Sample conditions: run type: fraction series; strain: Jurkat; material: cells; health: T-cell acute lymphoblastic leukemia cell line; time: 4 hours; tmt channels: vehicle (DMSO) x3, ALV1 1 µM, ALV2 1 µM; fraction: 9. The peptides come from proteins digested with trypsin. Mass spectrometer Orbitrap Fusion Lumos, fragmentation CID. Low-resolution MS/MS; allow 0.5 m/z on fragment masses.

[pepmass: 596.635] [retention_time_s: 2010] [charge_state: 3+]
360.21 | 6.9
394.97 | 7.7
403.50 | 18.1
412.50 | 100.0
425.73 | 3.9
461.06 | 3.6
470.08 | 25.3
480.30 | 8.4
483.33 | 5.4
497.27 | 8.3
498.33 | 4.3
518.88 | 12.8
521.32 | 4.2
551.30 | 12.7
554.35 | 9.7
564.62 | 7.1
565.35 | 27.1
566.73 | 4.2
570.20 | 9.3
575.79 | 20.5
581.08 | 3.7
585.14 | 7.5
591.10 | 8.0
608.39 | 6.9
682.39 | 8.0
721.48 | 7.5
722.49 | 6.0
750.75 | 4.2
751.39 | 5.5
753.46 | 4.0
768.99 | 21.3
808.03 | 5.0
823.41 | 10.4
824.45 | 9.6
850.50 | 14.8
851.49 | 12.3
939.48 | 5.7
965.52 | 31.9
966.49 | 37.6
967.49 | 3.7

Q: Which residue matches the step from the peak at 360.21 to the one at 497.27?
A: The step is 137.06; histidine (H) has residue mass 137.06 and matches it.

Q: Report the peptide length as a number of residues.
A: The peptide is 14 residues long.

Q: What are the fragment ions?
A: 360.21 (y(3) +ANR); 497.27 (y(4) +H); 823.41 (y(7) +PQT); 412.50 (y(7)^2); 470.08 (y(8)^2 +D); 521.32 (b(3) +(+229.16)-SGF); 608.39 (b(4) +S); 721.48 (b(5) +L); 850.50 (b(6) +E); 965.52 (b(7) +D); 483.33 (b(7)^2); 480.30 (y(4)-17)

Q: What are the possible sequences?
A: (+229.16)-SGFSLEDPQTHANR, probability 0.99

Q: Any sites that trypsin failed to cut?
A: None present.

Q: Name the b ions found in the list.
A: b3, b4, b5, b6 and b7.